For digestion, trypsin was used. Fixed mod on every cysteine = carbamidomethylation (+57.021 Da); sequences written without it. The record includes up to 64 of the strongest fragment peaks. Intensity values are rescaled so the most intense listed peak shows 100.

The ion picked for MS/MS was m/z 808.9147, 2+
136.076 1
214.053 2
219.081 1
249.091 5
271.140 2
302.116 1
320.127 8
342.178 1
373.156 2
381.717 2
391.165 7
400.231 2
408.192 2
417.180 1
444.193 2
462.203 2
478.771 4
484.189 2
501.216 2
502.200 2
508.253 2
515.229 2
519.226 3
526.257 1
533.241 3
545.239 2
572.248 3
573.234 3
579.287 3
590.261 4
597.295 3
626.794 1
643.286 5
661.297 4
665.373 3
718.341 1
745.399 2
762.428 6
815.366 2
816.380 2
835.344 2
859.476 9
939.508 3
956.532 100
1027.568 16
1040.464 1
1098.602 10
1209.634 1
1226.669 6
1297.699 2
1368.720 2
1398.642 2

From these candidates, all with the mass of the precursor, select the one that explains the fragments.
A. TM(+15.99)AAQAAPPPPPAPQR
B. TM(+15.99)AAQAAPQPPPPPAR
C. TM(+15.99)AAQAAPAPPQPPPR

The answer is TM(+15.99)AAQAAPPPPPAPQR, option A. Matched fragment ions of the b and y series: 16 for A, 14 for B and 14 for C.

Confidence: very strong, 99%
Assignments:
m/z 400.231: y3
m/z 665.373: y6
m/z 762.428: y7
m/z 859.476: y8
m/z 956.532: y9
m/z 478.771: y9++
m/z 1027.568: y10
m/z 1098.602: y11
m/z 1226.669: y12
m/z 1297.699: y13
m/z 249.091: b2
m/z 320.127: b3
m/z 391.165: b4
m/z 519.226: b5
m/z 590.261: b6
m/z 661.297: b7
m/z 745.399: y7-NH3
m/z 939.508: y9-NH3
m/z 1209.634: y12-NH3
m/z 302.116: b3-H2O
m/z 373.156: b4-H2O
m/z 501.216: b5-H2O
m/z 502.200: b5-NH3
m/z 572.248: b6-H2O
m/z 573.234: b6-NH3
m/z 597.295: b7-CH4SO
m/z 643.286: b7-H2O
m/z 219.081: internal M(+15.99)A
m/z 271.140: internal AAQ
m/z 342.178: internal AAQA